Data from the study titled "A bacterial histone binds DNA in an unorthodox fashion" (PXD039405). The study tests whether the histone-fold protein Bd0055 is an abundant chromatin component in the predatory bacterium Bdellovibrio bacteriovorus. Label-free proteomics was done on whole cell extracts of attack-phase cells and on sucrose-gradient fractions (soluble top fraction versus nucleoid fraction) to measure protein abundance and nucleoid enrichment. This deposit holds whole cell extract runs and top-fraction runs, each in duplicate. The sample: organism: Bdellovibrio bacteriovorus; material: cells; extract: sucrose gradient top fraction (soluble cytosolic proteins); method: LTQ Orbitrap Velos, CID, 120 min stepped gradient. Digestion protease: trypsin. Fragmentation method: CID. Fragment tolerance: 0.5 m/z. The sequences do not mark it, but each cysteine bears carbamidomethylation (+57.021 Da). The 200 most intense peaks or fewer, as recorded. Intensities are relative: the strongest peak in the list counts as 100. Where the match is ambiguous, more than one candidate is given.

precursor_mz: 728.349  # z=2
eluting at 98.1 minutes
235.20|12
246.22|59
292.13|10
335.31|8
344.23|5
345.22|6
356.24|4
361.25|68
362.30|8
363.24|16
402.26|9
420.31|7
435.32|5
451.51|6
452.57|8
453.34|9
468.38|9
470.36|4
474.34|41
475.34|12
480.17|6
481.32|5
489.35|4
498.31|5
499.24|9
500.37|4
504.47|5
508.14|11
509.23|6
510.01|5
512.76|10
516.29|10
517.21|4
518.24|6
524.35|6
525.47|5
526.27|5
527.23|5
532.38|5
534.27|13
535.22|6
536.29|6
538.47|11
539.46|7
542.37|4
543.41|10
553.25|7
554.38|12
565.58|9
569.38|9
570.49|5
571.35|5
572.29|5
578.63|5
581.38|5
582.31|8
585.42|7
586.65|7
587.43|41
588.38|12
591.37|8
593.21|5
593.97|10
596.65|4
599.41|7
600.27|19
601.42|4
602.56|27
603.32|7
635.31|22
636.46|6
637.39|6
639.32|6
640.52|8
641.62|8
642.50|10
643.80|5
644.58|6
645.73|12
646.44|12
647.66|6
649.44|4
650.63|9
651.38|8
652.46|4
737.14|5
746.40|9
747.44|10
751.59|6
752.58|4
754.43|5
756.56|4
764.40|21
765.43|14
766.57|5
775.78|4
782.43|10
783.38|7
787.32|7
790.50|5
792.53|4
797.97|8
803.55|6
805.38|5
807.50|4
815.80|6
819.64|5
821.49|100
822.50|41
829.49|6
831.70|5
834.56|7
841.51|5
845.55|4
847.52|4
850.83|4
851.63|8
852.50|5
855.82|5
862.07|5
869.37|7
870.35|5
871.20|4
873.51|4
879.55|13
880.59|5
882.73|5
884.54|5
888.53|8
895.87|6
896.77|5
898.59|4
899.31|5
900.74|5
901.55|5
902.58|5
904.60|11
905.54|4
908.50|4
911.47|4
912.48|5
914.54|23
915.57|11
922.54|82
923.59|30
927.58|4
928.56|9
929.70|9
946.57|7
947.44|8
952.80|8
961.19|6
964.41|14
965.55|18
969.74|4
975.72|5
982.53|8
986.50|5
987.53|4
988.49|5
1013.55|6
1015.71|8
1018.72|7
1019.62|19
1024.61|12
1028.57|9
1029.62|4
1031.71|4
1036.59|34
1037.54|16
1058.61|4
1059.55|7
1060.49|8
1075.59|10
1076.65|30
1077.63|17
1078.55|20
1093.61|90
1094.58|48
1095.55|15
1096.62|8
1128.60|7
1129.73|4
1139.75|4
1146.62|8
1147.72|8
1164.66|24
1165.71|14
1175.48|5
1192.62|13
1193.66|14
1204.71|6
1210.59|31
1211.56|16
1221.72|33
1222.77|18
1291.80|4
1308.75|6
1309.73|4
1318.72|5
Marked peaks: 235.20 (b2); 246.22 (y2); 292.13 (b3); 344.23 (y3-NH3); 345.22 (b4-H2O); 361.25 (y3); 362.30 (y3 M+1); 363.24 (b4); 402.26 (b5-H2O or y7-H2O^2); 420.31 (b5); 474.34 (y4); 475.34 (y4 M+1); 516.29 (b6-H2O); 534.27 (b6); 535.22 (b6 M+1); 569.38 (y5-H2O); 587.43 (y5); 588.38 (y5 M+1); 635.31 (b7); 636.46 (b7 M+1); 764.40 (b8-H2O); 782.43 (b8); 821.49 (y7); 822.50 (y7 M+1); 869.37 (b9); 870.35 (b9 M+1); 922.54 (y8); 923.59 (y8 M+1); 964.41 (b10-H2O); 965.55 (b10-NH3); 982.53 (b10); 1019.62 (y9-NH3); 1036.59 (y9); 1037.54 (y9 M+1); 1075.59 (y10-H2O); 1078.55 (b11-NH3); 1093.61 (y10); 1094.58 (y10 M+1); 1146.62 (y11-H2O); 1164.66 (y11); 1165.71 (y11 M+1); 1192.62 (b12-H2O); 1193.66 (b12-NH3); 1210.59 (b12); 1211.56 (b12 M+1); 1221.72 (y12); 1222.77 (y12 M+1); 1308.75 (y13); 1309.73 (y13 M+1)
Call: M(+15.99)SGAGNTFSLIDAR
Conf.: very strong, 99%
Close rivals: none
Chemical formula: C60H98N18O22S
Calculated mass: 1454.6824 Da
Bond coverage: 12 of 13
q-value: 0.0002
Source protein: Diaminopimelate epimerase (dapF, Q6MRN0)
Observed mass: 1454.683 Da
Order taken from the database: A13-R14